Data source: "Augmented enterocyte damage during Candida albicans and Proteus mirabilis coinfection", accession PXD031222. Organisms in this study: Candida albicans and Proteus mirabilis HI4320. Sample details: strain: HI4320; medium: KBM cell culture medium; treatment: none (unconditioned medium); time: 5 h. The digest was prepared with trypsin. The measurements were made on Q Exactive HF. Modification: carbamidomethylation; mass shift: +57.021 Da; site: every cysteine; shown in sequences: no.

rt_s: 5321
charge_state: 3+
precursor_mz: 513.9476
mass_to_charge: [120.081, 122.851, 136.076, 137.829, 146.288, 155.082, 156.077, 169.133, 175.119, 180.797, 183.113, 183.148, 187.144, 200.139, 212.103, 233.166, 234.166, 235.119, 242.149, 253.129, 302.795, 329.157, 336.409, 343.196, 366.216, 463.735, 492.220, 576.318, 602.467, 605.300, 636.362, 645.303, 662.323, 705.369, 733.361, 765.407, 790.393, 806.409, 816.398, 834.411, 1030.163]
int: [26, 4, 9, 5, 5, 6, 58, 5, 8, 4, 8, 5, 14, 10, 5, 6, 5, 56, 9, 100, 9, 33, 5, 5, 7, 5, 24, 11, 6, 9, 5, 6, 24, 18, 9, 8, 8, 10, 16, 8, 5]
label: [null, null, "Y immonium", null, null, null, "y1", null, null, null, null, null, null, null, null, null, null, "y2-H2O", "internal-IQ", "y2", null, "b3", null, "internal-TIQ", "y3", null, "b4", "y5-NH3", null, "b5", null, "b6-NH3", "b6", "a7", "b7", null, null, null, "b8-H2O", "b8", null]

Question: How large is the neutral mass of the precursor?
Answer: Using (m/z − 1.00728) × 3, the mass is 1538.821 Da.

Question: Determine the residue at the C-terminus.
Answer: H, histidine.

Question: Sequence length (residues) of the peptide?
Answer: The peptide has 14 residues.

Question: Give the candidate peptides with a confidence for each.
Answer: RGDYLGATIQVIPH [very high, 99%]

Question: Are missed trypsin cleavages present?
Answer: Count: 1. Location: after R1.

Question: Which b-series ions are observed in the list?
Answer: b3, b4, b5, b6, b7 and b8.

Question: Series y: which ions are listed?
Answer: y1, y2 and y3.